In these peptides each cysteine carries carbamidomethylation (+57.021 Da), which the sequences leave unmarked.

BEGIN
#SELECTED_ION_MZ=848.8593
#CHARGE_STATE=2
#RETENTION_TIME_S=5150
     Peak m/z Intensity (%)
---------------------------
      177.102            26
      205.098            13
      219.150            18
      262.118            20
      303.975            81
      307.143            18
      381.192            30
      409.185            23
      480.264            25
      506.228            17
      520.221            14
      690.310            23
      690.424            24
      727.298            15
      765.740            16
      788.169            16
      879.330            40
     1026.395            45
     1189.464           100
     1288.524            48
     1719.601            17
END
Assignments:
879.330: y8
1026.395: y9
1189.464: y10
1288.524: y11
205.098: b2
262.118: b3
409.185: b4
177.102: a2
381.192: a4
First choice: GFGFVYFDDNDSADK (fairly high, 90%)
Theoretical neutral mass: 1695.7053 Da
Explained intensity: 55%
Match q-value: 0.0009
Order taken from the database: G1-F2, D8-K15

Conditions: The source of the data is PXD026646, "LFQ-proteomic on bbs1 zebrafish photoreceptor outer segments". Sampled organism(s): Danio rerio. Recorded for this sample: material: photoreceptor outer segments (retina); genotype: wild type sibling; time: adult, 5 months; extract: sucrose gradient enriched outer segments. The proteins underwent trypsin digestion. The measurements used Q Exactive HF as the mass spectrometer and HCD for fragmentation.